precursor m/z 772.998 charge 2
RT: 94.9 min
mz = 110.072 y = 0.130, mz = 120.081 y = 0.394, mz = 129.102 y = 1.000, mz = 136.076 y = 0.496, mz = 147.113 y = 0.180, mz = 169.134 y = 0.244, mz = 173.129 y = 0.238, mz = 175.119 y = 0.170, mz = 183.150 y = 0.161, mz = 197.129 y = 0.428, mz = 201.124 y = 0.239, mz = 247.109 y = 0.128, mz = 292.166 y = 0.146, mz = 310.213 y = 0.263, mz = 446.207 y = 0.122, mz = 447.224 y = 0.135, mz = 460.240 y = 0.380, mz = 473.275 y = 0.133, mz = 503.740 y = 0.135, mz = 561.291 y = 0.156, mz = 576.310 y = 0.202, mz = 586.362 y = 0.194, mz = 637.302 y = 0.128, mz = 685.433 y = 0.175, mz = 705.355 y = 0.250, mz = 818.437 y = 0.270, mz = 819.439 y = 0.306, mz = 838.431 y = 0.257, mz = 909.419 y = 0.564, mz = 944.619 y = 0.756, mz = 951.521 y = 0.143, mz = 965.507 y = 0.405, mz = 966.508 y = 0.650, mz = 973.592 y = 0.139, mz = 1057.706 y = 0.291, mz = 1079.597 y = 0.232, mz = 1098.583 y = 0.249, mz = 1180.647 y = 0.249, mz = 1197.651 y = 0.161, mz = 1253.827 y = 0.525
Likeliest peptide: KYPVLPYLVLVLK
Est. probability: 90%
Modifications: none
Elemental formula: C79H129N15O16
Theoretical neutral mass: 1543.9742 Da
Share of listed intensity explained: 36%
Bond coverage: 4 of 12
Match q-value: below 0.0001
Peak annotations:
129.102,y1-H2O
944.619,y8
1253.827,y11
136.076,Imm-Y
1057.706,y9
310.213,int(PVL)
586.362,int(PYLVL)
147.113,y1
685.433,int(PYLVLV)
292.166,b2
473.275,int(YPVL)

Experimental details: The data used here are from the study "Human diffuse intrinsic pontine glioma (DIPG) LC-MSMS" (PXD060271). The sample material stems from Homo sapiens. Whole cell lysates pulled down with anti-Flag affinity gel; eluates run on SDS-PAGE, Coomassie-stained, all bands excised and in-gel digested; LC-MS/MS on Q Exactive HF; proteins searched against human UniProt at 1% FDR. Protein digestion was performed with trypsin. Data were collected with HCD fragmentation on Q Exactive HF.